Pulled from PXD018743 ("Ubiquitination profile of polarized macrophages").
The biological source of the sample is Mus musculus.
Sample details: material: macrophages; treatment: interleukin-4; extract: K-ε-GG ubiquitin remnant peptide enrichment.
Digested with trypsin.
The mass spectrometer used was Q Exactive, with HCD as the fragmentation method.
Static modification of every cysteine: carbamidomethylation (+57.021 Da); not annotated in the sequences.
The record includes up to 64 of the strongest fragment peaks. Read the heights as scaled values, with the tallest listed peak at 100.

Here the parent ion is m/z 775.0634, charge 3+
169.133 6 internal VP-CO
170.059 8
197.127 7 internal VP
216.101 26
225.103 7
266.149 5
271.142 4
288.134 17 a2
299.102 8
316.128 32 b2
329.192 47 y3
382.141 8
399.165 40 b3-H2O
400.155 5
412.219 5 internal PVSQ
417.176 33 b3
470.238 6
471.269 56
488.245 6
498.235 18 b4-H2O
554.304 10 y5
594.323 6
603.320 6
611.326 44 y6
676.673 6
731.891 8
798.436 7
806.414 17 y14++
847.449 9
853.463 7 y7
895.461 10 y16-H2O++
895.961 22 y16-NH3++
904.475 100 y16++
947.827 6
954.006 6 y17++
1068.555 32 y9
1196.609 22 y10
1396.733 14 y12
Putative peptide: WETVPVSQSLQTNK(gg)GPQPGR - 0.99
Calculated monoisotopic mass: 2322.1717 Da
Precursor mass error: -1.4 ppm
Matched intensity: 72%
Protein match: Vacuolar protein-sorting-associated protein 36 (Vps36, Q91XD6)
Protein's organism: Mus musculus
Precursor neutral mass: 2322.168 Da
Residues whose order the peaks leave open: W1-E2, P5-V6, S7-Q8, S9-L10, T12-N13, P16-Q17, P18-R20